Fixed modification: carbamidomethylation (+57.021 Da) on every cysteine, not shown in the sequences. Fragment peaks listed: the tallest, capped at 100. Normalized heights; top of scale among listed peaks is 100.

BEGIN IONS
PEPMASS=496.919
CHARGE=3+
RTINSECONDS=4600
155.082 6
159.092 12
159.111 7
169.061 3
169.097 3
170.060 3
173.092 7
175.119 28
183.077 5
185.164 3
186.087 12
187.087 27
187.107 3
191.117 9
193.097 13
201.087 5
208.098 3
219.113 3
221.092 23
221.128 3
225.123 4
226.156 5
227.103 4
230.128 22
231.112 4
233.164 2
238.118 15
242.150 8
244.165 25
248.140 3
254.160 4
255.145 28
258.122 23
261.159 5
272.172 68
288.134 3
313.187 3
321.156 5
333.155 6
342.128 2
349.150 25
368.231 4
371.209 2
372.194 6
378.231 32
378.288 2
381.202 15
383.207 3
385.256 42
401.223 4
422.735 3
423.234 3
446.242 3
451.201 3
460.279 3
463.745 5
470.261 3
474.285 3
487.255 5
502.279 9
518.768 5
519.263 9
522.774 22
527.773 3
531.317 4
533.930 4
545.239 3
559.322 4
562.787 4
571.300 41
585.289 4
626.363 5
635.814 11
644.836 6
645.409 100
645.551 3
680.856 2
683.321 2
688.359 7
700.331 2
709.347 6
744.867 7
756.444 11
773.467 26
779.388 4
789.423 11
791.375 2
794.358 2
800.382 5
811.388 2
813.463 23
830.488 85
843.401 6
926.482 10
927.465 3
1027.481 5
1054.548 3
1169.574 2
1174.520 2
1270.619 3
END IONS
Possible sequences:
1) EAFPAERPVWMR	strong, 90%
Modified residues: none
Molecular formula: C68H101N19O17S
Share of listed intensity explained: 15%
Precursor neutral mass: 1487.735 Da
Assigned peaks: 175.12 = y1; 688.36 = y5; 422.74 = y6++; 487.26 = y7++; 522.77 = y8++; 571.30 = y9++; 381.20 = y9+++; 644.84 = y10++; 201.09 = b2; 562.79 = y9-NH3++; 183.08 = b2-H2O; 173.09 = a2; 159.09 = W immonium; 423.23 = y6++ iso1
Apparently also in the isolation window: AWLQAFTDQHYRPEPK (4+, m/z 497.50): 244.17 = y2; 258.12 = b2; 371.21 = b3; 470.26 = y4; 626.36 = y5; 789.42 = y6; 926.48 = y7; 1054.55 = y8; 1169.57 = y9; 1270.62 = y10

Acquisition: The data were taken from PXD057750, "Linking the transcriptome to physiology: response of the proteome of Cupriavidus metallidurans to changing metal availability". The sample under study is from Cupriavidus metallidurans CH34. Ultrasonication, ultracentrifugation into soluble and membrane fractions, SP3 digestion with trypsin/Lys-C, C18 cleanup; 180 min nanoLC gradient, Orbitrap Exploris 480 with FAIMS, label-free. Experimental condition: medium: Tris-buffered mineral salt medium with sodium gluconate. For digestion, trypsin was used. Instrument: Orbitrap Exploris 480, HCD.